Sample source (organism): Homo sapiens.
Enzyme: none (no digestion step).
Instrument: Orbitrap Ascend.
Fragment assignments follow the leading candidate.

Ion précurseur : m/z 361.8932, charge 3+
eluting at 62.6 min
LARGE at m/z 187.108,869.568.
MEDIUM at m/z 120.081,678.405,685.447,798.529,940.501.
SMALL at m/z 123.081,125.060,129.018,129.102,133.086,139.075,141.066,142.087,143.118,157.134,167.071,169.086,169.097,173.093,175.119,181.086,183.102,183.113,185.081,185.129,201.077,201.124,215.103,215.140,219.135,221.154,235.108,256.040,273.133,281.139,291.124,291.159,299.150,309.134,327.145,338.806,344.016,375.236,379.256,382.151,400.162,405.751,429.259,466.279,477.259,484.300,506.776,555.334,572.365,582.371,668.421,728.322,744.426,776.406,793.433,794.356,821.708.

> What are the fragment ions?
157.134 -> AI-CO internal | 175.119 -> y1 | 185.129 -> AI internal | 187.108 -> a2 | 215.103 -> b2 | 484.300 -> y4-NH3 | 555.334 -> y5-NH3 | 572.365 -> y5 | 668.421 -> y6-NH3 | 685.447 -> y6 | 798.529 -> y7 | 869.568 -> y8

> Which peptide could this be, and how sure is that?
DVAIIAGRLR
Reliability: 0.99

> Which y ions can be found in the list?
y1, y5, y6, y7 and y8.